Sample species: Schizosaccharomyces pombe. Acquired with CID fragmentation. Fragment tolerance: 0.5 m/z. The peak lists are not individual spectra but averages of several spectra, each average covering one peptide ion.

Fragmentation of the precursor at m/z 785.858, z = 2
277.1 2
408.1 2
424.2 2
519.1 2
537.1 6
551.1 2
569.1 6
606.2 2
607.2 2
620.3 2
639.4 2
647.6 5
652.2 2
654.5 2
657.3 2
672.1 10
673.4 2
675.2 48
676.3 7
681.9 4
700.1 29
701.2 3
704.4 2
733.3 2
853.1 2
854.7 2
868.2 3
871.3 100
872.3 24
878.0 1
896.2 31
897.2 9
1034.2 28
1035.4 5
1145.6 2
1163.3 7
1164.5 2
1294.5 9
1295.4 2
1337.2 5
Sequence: YLMEYPVPNDDSK [confident]
Calculated monoisotopic mass: 1569.7021 Da
Matched intensity: 88%
Bonds covered: 6 of 12
Order taken from the database: Y1-L2, P6-V7, P8-D11, S12-K13
Annotated peaks:
277.1 b2
408.1 b3
519.1 b4-H2O
537.1 b4
647.6 y11++
672.1 a5
675.2 y6
676.3 y6 iso1
700.1 b5
701.2 b5 iso1
868.2 a7
871.3 y8
872.3 y8 iso1
896.2 b7
897.2 b7 iso1
1034.2 y9
1163.3 y10
1164.5 y10 iso1
1294.5 y11
1295.4 y11 iso1
1337.2 b11